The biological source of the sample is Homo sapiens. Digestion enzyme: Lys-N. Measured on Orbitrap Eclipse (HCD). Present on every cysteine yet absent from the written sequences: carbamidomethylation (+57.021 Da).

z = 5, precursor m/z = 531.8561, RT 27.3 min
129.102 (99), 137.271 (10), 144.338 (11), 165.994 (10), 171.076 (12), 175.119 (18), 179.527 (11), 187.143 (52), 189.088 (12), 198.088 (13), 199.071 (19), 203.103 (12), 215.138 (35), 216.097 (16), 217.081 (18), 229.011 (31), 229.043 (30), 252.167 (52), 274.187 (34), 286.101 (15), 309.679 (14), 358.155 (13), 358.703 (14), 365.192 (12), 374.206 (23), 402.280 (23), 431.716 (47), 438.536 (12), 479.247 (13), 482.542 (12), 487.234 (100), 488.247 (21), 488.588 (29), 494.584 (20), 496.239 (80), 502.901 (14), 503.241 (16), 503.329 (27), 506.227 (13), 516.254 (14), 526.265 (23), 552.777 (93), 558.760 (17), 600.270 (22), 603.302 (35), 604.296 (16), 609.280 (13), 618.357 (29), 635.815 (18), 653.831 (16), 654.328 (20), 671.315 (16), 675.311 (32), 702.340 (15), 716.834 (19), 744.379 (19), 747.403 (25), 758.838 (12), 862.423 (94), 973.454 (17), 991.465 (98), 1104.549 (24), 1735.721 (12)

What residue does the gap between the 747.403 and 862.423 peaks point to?
Spacing 115.020 -> aspartate (D), residue mass 115.027.

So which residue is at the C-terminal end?
Arginine [R].

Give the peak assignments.
175.119 is y1 +R | 274.187 is y2 +V | 402.280 is y3 +K | 503.329 is y4 +T | 252.167 is y4++ | 618.357 is y5 +D | 309.679 is y5++ | 747.403 is y6 +E | 374.206 is y6++ | 862.423 is y7 +D | 431.716 is y7++ | 991.465 is y8 +E | 496.239 is y8++ | 1104.549 is y9 +I | 552.777 is y9++ | 603.302 is y10++ +T | 653.831 is y11++ +T | 744.379 is b7 | 675.311 is b13++ | 365.192 is y6-H2O++ | 973.454 is y8-H2O | 487.234 is y8-H2O++ | 702.340 is y12-NH3++ | 558.760 is b11-H2O++ | 609.280 is b12-H2O++ | 716.834 is b14-H2O++ | 171.076 is internal ST-H2O | 187.143 is internal TI-CO | 189.088 is internal ST | 198.088 is internal TN-H2O | 199.071 is internal ES-H2O | 203.103 is internal TT | 215.138 is internal TI | 216.097 is internal TN | 217.081 is internal ES | 654.328 is y11++ isotope

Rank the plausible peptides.
KSDGVKESSESTNTTIEDEDTKVR 0.99

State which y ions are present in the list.
y1, y2, y3, y4, y5, y6, y7, y8, y9, y10 and y11.

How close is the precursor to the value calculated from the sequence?
The deviation from the calculated m/z of 531.8577 is -2.9 ppm.

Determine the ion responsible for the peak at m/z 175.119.
Peak m/z 175.119 -> y1: the last residue (R), charge 1+.